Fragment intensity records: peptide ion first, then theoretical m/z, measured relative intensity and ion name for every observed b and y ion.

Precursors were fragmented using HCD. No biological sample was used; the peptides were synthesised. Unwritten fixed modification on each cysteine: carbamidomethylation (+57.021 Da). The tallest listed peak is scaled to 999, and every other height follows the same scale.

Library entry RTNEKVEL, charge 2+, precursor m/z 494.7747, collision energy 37
132.102	200	y1
258.156	30	b2
261.145	40	y2
315.172	40	b5++
364.706	350	b6++
372.199	180	b3
429.227	160	b7++
501.242	899	b4
629.337	999	b5
728.405	240	b6
857.448	40	b7

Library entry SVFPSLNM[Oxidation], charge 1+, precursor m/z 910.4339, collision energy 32
166.053	120	y1
187.108	120	b2
280.096	490	y2
334.176	120	b3
393.180	160	y3
480.212	70	y4
577.265	999	y5
724.333	290	y6

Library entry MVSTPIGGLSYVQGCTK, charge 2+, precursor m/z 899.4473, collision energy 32
147.113	70	y1
231.116	609	b2
248.160	70	y2
318.148	160	b3
408.191	50	y3
419.196	60	b4
465.213	280	y4
593.271	350	y5
641.827	40	y12++
690.353	420	y13++
692.340	250	y6
740.877	100	y14++
743.376	30	b8
855.403	190	y7
942.435	509	y8
1055.519	90	y9
1112.541	280	y10
1169.562	999	y11
1282.646	210	y12
1379.699	989	y13
1480.746	30	y14
1567.778	110	y15

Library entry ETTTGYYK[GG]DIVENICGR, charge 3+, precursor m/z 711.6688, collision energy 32
175.119	40	y1
231.098	80	b2
232.140	130	y2
253.131	20	y4++
332.145	10	b3
392.171	360	y3
424.208	20	y7++
505.255	210	y4
619.298	569	y5
653.278	20	b6
659.333	80	y10++
740.864	80	y11++
748.341	999	y6
822.396	40	y12++
847.409	749	y7
850.907	20	y13++
901.431	50	y14++
951.954	20	y15++
960.493	180	y8
1002.478	20	y16++
1058.479	50	b8
1075.520	390	y9
1173.506	40	b9
1317.658	90	y10
1480.721	40	y11

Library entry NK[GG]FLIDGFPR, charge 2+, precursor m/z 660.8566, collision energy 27
175.119	20	y1
272.172	180	y2
357.188	450	b2
419.240	30	y3
476.262	280	y4
504.257	210	b3
591.289	330	y5
603.835	240	y9++
617.341	130	b4
704.373	370	y6
730.425	80	b5
817.457	450	y7
845.452	40	b6
902.473	10	b7
964.525	999	y8
1049.542	60	b8
1146.594	10	b9

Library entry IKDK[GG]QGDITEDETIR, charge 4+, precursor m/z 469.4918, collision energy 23
175.119	200	y1
195.129	90	y3++
242.186	70	b2
259.650	20	y4++
288.203	330	y2
300.179	40	b4++
300.491	20	b7+++
317.164	120	y5++
357.213	20	b3
364.208	70	b5++
371.868	50	b9+++
381.685	30	y6++
389.251	999	y3
392.719	20	b6++
414.882	30	b10+++
432.209	30	y7++
450.233	240	b7++
453.225	120	b11+++
496.239	20	b12+++
506.775	440	b8++
518.293	519	y4
529.921	10	b13+++
557.299	480	b9++
587.959	20	y14+++
621.820	280	b10++
633.320	689	y5
679.333	480	b11++
727.410	30	b5
743.855	100	b12++
762.363	180	y6
863.411	10	y7
899.458	100	b7
1012.542	60	b8

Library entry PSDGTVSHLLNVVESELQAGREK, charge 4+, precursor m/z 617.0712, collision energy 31
147.113	240	y1
185.092	240	b2
276.155	40	y2
280.661	40	y5++
300.119	160	b3
344.690	80	y6++
357.140	40	b4
391.177	519	b8++
401.233	280	y7++
447.719	360	b9++
465.754	40	y8++
489.278	519	y4
504.261	200	b10++
509.270	120	y9++
560.315	959	y5
561.283	999	b11++
573.791	160	y10++
607.999	80	y16+++
610.817	839	b12++
623.325	440	y11++
637.009	80	y17+++
644.289	80	b7
660.351	240	b13++
672.859	160	y12++
688.374	799	y6
722.722	200	y20+++
724.873	280	b14++
729.881	440	y13++
761.064	440	y21+++
768.389	120	b15++
781.348	200	b8
786.423	639	y14++
790.075	719	y22+++
801.458	440	y7
832.910	200	b16++
842.965	320	y15++
889.452	80	b17++
894.432	80	b9
911.495	120	y16++
930.500	80	y8
955.010	80	y17++
1004.545	120	y18++
1007.516	120	b10
1017.532	280	y9
1121.559	80	b11
1146.575	280	y10
1220.627	80	b12
1245.643	80	y11

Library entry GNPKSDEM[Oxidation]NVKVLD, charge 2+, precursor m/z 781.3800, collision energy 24
172.072	50	b2
247.129	40	y2
346.197	40	y3
397.219	30	b4
474.292	170	y4
484.251	30	b5
495.203	30	b9++
544.737	50	b10++
599.278	60	b6
608.785	110	b11++
658.319	999	b12++
695.848	689	y12++
714.861	889	b13++
728.321	30	b7
875.356	30	b8
963.482	30	y8
989.399	40	b9
1078.509	60	y9
1088.468	250	b10
1165.541	150	y10
1216.563	60	b11